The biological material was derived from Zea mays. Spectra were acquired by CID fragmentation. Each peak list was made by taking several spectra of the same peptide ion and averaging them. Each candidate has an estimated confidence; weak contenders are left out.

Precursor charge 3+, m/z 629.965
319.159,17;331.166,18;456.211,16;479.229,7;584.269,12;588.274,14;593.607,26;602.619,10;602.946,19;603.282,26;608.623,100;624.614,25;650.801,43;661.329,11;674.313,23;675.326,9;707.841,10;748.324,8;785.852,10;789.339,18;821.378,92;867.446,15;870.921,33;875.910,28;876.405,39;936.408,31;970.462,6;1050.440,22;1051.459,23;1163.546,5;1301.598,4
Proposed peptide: M[+15.9949]VNNIHLNFDAFHGDK, probability 99%
PTMs: oxidation on M1 | Calculated mass: 1886.8734 Da | Share of listed intensity explained: 69% | Bond coverage: 11 of 15 | Order not shown by the fragments: N3-I5, G14-K16
Interpreted peaks: 608.62 precursor-CH4SO^3 | 821.38 y14^2 | 650.80 y11^2 | 870.92 y15^2 | 936.41 y8 | 603.28 y5 | 674.31 y6 | 1051.46 y9 iso1 | 1050.44 y9 | 789.34 y7 | 319.16 y3 | 456.21 y4 | 588.27 b5 | 661.33 b6-CH4SO | 707.84 b12-H2O^2 | 675.33 y6 iso1 | 479.23 int. NNIH | 1163.55 y10